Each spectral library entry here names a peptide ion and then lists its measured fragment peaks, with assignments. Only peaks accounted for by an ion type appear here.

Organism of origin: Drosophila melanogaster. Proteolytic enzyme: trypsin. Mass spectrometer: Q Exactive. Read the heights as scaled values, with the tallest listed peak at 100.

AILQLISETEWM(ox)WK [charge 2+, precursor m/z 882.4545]
129.102 15 y1-H2O
147.113 13 y1
157.133 50 a2
159.091 21 imm(W)
185.128 61 b2
298.211 32 b3
333.192 18 y2
355.233 40 int ILQ
416.227 8 y3-CH4SO
426.270 53 b4
480.226 18 y3
522.329 9 b5-NH3
539.355 28 b5
666.304 14 y4
795.344 8 y5
832.394 9 y6-CH4SO
896.394 14 y6
1112.469 100 y8
Match probability: 0.99

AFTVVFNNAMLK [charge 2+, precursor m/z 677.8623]
120.081 47 imm(F)
129.102 8 y1-H2O
130.086 5 y1-NH3
147.113 10 y1
171.149 4 int VV-CO
173.128 31 int TV-CO
183.113 6 int TV-H2O
191.118 53 a2
199.145 1 int VV
201.123 18 int TV
219.113 39 b2
219.147 2 int VF-CO
229.093 2 int NN
231.113 4 int FT-H2O
247.142 2 int VF
249.124 4 int FT
260.197 9 y2
262.119 4 int FN
282.181 1 int TVV-H2O
300.129 7 int NNA
300.191 4 int TVV
302.150 59 b3-H2O
320.160 35 b3
373.224 22 y3-H2O
391.237 13 y3
401.218 37 b4-H2O
419.225 6 b4
431.170 5 int NNAM
447.201 9 int FNNA
462.273 7 y4
500.287 4 b5-H2O
576.316 12 y5
690.359 31 y6
820.407 2 y7-NH3
837.428 100 y7
919.469 4 y8-NH3
936.493 84 y8
1035.568 30 y9
1136.602 13 y10
Match probability: 0.99

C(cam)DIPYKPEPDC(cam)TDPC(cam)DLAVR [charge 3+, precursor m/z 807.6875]
133.043 7 a1
136.076 2 imm(Y)
175.118 5 y1
199.107 2 int PE-CO
213.086 2 int PD
227.102 3 int PE
233.128 8 int PY-CO
248.070 6 a2
258.054 2 b2-H2O
258.091 2 int PC(cam)
261.123 9 int PY
276.064 70 b2
292.166 4 int YK
345.223 3 y3
361.153 14 a3
371.138 1 b3-H2O
373.117 5 int PDC(cam)
389.148 27 b3
389.217 12 int PYK
458.307 11 y4
573.332 3 y5
589.192 4 int PDC(cam)TD
615.311 10 int PYKPE
733.364 6 y6
830.417 100 y7
886.901 9 y15²⁺
945.444 15 y8
968.423 3 y16²⁺
1003.445 3 b8
1007.955 2 y17-H2O²⁺
1016.959 16 y17²⁺
1046.490 7 y9
1073.490 3 y18²⁺
1206.514 5 y10
1418.594 26 y12
1644.701 30 y14
2032.909 60 y17
Match probability: 0.99

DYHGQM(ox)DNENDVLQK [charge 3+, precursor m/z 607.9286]
101.071 14 imm(Q)
102.056 11 imm(E)
110.072 54 imm(H)
129.103 100 y1-H2O
130.087 50 y1-NH3
136.076 56 imm(Y)
147.113 64 y1
185.164 9 int VL-CO
213.162 10 int VL
230.079 14 int DN
244.167 86 y4²⁺
251.103 26 a2
257.161 20 y2-H2O
258.145 67 y2-NH3
275.172 16 y2
388.253 25 y3
416.156 27 b3
487.323 21 y4
601.235 32 b5
716.393 83 y6
828.421 16 y7-NH3
Match probability: 0.99